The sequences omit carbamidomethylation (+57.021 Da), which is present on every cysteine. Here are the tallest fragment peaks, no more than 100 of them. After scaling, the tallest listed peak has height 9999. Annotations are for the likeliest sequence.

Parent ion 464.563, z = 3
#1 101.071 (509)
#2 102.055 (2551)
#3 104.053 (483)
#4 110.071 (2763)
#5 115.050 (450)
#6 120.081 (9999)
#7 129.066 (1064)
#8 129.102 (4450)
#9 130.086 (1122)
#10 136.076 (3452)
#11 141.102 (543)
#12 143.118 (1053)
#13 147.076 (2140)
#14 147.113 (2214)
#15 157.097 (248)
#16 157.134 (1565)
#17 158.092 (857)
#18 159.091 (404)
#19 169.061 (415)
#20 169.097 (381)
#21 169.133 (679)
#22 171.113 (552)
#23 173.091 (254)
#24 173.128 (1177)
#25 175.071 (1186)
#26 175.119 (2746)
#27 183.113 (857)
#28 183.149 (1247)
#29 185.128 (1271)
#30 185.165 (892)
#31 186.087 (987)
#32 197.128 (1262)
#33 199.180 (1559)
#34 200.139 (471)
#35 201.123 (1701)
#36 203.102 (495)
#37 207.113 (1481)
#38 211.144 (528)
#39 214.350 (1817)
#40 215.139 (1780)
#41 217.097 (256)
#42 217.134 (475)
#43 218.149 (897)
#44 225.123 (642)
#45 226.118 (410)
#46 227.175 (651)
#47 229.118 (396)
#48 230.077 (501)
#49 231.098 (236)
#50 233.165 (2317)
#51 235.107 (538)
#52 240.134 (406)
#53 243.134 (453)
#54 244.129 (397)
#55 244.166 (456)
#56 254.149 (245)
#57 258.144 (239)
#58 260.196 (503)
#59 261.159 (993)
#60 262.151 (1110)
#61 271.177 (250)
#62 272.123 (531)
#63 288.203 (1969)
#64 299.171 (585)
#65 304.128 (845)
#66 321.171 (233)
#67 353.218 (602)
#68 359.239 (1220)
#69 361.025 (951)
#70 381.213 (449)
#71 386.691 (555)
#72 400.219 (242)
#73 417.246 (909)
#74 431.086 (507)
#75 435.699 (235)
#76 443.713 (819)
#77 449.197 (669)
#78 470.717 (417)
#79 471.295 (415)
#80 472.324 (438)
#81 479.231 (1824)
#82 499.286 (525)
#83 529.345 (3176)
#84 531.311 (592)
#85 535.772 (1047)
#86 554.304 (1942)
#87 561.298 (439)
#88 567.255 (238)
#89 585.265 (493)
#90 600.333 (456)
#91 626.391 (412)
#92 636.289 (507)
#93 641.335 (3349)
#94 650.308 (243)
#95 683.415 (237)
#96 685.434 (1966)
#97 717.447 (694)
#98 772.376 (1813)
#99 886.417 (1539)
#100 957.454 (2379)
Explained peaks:
102.055,imm. E
104.053,imm. M
110.071,imm. H
120.081,imm. F
147.076,a2
158.092,y1-NH3
175.071,b2
175.119,y1
271.177,y2-NH3
288.203,y2
299.171,int. LAN
304.128,b3-H2O
321.171,y5 2+
386.691,y6 2+
400.219,y3-NH3
417.246,y3
443.713,y7 2+
470.717,y8-NH3 2+
479.231,y8 2+
535.772,y9 2+
554.304,y4
641.335,y5
772.376,y6
886.417,y7
957.454,y8
Rank 1: SSFLANMSHEIR, probability 0.99
Elemental formula: C59H94N18O19S
Calculated monoisotopic mass: 1390.6663 Da
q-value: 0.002
Order not shown by the fragments: none

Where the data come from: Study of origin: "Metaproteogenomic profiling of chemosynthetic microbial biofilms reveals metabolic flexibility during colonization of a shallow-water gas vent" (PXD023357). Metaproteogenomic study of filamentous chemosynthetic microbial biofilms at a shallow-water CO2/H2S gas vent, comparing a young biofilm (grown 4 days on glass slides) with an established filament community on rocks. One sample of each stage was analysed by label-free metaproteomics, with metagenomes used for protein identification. Experimental condition: organism: microbial mat metagenome (Epsilon- and Gammaproteobacteria); material: filamentous microbial biofilm; setting: shallow-water marine gas vent, about 3 m depth; extract: total protein, Laemmli buffer and urea, in-gel trypsin digest; method: label-free nanoLC-MS/MS, C18, Q Exactive HF, data-dependent acquisition. The digest was prepared with trypsin.